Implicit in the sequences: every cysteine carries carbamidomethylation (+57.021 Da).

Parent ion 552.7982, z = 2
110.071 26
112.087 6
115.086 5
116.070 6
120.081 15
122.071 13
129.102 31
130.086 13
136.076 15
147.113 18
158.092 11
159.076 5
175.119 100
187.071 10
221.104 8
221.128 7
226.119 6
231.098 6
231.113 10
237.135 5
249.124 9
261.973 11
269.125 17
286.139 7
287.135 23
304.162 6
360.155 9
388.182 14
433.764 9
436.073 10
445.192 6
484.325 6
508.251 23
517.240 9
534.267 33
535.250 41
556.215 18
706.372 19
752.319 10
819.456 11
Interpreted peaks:
175.119 y1
706.372 y6
819.456 y7
187.071 b2
286.139 b3
158.092 y1-NH3
159.076 a2
112.087 R-NH3 immonium
Best candidate: GEVITTSELR [0.90]
Modifications: none
Precursor error: -0.4 ppm
Matched intensity: 28%
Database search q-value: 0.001
Observed mass: 1103.582 Da

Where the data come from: Enzymatic digestion was performed using trypsin. Measured on Orbitrap Exploris 480 (HCD).